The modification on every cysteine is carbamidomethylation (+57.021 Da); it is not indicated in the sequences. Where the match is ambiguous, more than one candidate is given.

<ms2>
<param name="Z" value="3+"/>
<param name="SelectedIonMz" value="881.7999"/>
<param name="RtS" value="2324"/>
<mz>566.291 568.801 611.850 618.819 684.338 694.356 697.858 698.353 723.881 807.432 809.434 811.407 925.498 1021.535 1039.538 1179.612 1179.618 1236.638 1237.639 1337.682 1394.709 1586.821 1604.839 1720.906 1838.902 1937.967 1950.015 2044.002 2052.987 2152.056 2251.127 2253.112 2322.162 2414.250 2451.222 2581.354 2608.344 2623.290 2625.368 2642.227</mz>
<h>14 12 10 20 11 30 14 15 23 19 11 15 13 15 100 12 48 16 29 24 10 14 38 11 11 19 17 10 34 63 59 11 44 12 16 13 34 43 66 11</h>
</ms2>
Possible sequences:
1. AGTPEKLDLNPIGTGPFQLQQYQK - probable
Monoisotopic mass: 2642.3704 Da | Bonds covered: 11 of 23 | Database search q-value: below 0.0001 | Source protein: Dipeptide-binding protein (dppA, P23847) | Location: 197-220 | Measured neutral mass: 2642.378 Da
Matched peaks: 566.291 [y4], 694.356 [y5 +Q], 807.432 [y6 +L], 1179.618 [y9 +PFQ], 1236.638 [y10 +G], 618.819 [y10(2+)], 1337.682 [y11 +T], 1394.709 [y12 +G], 697.858 [y12(2+)], 1604.839 [y14 +PI], 2414.250 [y21], 925.498 [b9], 1039.538 [b10 +N], 568.801 [b11(2+) +P], 1950.015 [b19], 1586.821 [y14-H2O], 1021.535 [b10-H2O], 723.881 [b15-H2O(2+)], 698.353 [y12(2+) iso1]

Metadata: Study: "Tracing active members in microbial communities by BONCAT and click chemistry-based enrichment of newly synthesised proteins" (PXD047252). Organisms in this study: Saccharomyces cerevisiae and Escherichia coli str. K-12 substr. W3110. The sample: extract: newly synthesised protein eluate (amino acid-blocked streptavidin beads). The digest was prepared with trypsin. Data were collected on Bruker Daltonics timsTOF series.